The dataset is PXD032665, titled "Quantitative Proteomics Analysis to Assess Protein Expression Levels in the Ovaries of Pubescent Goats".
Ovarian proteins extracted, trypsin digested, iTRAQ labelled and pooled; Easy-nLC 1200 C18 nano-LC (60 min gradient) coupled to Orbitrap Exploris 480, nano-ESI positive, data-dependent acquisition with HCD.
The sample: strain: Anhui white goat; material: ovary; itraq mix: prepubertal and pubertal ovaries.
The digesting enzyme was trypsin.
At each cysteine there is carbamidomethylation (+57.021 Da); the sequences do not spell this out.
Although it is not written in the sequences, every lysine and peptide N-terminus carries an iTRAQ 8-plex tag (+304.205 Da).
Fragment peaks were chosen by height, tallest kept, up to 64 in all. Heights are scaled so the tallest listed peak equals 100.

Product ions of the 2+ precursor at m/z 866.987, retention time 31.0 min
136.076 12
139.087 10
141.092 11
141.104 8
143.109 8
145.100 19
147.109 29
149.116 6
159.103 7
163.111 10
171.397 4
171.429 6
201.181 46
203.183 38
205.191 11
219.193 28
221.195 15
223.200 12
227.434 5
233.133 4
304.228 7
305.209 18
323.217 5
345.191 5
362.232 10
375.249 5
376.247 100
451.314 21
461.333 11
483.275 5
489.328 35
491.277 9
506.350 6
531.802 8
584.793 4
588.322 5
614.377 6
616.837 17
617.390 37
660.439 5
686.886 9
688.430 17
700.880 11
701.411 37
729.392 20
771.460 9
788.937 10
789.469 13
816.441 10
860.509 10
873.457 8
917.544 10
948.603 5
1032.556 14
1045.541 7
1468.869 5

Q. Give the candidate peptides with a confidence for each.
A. ALQATAGN(+0.98)SYK
ID confidence: 99%
Alternative assignments: n/a

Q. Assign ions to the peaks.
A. b1 = 376.247 | y3 = 701.411 | b3 = 617.390 | b2 = 489.328 | y1 = 451.314 | intact tag = 305.209 | b4 = 688.430 | b8 = 1032.556 | b5 = 789.469 | immonium Y = 136.076 | a2 = 461.333 | b7 = 917.544 | b6 = 860.509 | y4 = 816.441 | b5-H2O = 771.460 | y5 = 873.457 | y7 = 1045.541 | y2 = 614.377

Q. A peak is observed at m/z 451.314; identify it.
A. That peak, m/z 451.314, is y1: the last residue (K), charge 1+.

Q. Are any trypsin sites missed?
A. Missed cleavages: none.

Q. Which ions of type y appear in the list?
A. y1, y2, y3, y4, y5 and y7.